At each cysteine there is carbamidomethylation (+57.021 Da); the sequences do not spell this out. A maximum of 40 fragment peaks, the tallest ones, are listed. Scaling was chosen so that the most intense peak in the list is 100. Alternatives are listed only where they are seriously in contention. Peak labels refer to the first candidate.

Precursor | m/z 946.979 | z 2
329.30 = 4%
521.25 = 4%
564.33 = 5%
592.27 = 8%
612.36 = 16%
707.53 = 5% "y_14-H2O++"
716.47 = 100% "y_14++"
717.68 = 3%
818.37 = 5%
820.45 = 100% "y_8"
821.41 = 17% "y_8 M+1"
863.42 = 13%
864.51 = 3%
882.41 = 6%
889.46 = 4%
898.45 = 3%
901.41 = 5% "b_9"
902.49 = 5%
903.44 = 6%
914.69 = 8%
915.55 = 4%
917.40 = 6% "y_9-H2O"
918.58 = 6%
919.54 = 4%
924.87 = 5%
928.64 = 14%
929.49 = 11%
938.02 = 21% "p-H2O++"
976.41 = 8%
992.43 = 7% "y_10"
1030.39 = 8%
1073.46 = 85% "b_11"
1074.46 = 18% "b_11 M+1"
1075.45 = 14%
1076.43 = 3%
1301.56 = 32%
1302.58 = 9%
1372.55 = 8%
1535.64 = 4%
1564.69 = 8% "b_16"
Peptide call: ASTSDGILRGN(deam)GTGYLPGR (toss-up)

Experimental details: Sample conditions: run type: standard; material: synthetic tryptic peptide pool. MS/MS on Orbitrap Fusion ETD, fragmentation by CID. Expect fragment mass errors of up to 0.5 m/z. The peptides are synthetic standards.